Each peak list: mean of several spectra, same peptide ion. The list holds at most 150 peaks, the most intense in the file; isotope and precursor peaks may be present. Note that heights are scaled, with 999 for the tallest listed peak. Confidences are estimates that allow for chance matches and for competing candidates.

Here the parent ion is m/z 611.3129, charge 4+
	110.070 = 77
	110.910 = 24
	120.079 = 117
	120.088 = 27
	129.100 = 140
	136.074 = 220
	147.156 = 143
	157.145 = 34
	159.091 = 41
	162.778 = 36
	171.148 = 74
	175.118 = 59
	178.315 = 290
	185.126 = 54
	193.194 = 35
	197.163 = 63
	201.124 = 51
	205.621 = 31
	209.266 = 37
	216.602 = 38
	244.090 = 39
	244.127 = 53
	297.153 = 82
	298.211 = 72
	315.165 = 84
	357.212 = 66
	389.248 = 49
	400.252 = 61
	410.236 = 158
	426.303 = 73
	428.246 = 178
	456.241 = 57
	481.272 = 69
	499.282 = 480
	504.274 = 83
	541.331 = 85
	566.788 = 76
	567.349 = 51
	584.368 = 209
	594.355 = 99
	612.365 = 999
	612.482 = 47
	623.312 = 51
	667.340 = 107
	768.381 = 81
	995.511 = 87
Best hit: DKILSDNYFTLHNITYDLTR (confidence 99%)
Monoisotopic mass: 2441.2227 Da | Share of listed intensity explained: 21% | Bond coverage: 9 of 19 | From protein: GDP-mannose pyrophosphatase (nudK, P37128) | Location: 10-29 | Species: Escherichia coli
Matched peaks: immonium H 110.070, immonium F 120.079, immonium Y 136.074, y1 175.118, b2 244.127, b3 357.212, y3 389.248, y4 504.274, y9(2+) 566.788, y5 667.340, y6 768.381, y8 995.511

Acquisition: The sample was obtained from Escherichia coli. Fragmentation was carried out by HCD.